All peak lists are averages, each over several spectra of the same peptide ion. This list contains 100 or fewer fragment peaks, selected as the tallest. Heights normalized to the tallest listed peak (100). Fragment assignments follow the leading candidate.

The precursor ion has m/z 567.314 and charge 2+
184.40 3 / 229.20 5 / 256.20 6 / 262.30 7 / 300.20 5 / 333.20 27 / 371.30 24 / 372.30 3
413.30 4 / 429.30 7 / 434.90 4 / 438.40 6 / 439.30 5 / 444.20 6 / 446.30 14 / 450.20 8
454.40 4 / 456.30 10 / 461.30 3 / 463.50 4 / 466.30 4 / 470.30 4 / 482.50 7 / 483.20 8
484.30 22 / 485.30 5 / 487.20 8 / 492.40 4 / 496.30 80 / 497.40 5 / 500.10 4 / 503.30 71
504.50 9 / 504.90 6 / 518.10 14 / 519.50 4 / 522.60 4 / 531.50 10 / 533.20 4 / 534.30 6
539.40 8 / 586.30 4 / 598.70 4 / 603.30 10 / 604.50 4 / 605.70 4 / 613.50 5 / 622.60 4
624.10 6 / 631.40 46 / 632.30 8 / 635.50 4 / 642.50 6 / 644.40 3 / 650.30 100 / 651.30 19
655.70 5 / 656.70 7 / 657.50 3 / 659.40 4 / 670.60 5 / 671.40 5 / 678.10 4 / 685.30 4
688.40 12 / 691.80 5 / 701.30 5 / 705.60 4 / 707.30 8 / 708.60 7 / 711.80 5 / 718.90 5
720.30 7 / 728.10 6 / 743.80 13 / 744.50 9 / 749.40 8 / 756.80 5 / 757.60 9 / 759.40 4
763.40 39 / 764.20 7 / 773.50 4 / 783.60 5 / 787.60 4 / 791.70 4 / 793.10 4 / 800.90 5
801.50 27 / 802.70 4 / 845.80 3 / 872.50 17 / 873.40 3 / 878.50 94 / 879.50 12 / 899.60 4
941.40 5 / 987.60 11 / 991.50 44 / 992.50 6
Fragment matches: 262.30 y2 +DK; 333.20 y3 +A; 446.30 y4 +I; 503.30 y5 +G; 650.30 y6 +F; 763.40 y7 +L; 878.50 y8 +D; 991.50 y9 +I; 496.30 y9++; 256.20 b3 +AAI; 371.30 b4 +D; 484.30 b5 +L; 631.40 b6 +F; 688.40 b7 +G; 801.50 b8 +I; 872.50 b9 +A; 987.60 b10 +D; 429.30 y4-NH3; 466.30 b5-H2O; 456.30 a5; 372.30 b4 iso1; 632.30 b6 iso1; 651.30 y6 iso1; 873.40 b9 iso1; 879.50 y8 iso1; 992.50 y9 iso1
Best match: AAIDLFGIADK
Estimated confidence: very strong, 99%
PTMs: none
Calculated mass: 1132.6128 Da
Matched intensity: 64%
Bonds covered: 9 of 10
Protein: Phosphoglycerate kinase (pgk, P0A799)
Residues: 345-355
Organism: Escherichia coli
Order taken from the database: none

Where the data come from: Organism: Escherichia coli. Peptides were fragmented with CID. Fragment m/z values are accurate only to about 0.5.